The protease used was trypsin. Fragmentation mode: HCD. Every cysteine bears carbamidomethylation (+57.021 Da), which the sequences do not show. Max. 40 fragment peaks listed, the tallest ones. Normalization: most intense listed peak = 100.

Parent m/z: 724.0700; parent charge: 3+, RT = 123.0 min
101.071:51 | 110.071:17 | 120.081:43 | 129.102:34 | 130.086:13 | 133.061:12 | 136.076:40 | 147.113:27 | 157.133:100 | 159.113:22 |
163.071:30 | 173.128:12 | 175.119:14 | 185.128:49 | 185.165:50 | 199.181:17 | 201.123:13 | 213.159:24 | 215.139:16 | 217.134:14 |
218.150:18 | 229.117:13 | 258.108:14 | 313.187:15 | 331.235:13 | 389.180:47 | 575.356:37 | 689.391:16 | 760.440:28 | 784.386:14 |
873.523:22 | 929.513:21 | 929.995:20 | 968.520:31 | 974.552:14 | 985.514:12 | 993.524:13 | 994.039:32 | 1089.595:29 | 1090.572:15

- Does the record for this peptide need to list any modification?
  Reportable modification: yes; deamidation on N10.

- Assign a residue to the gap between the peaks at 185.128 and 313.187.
  Gap: 128.059 | Match: glutamine (Q) | Residue mass: 128.059

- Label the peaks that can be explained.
  157.13	a2
101.07	imm Q
185.13	b2
120.08	imm F
575.36	y5
129.10	y1-H2O
968.52	b8
1089.60	y10
760.44	y7
147.11	y1
873.52	y8
929.51	y16^2
218.15	y2
215.14	int. TL
689.39	y6
313.19	b3
974.55	y9
258.11	int. QE
993.52	y17^2
130.09	y1-NH3
331.24	y3
201.12	y2-NH3
229.12	int. LN[+0.9840]

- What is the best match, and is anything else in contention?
  ALQELRQELN[+0.9840]TLANPFLAK
Certainty: 99%
Next best: n/a

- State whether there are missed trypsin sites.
  1: after R6.

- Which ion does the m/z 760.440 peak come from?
  The annotation at m/z 760.440 is y7, which stands for the last 7 residues (ANPFLAK), charge 1+.

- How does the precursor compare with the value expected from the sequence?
  The error is +4.1 ppm relative to the theoretical m/z of 724.0671.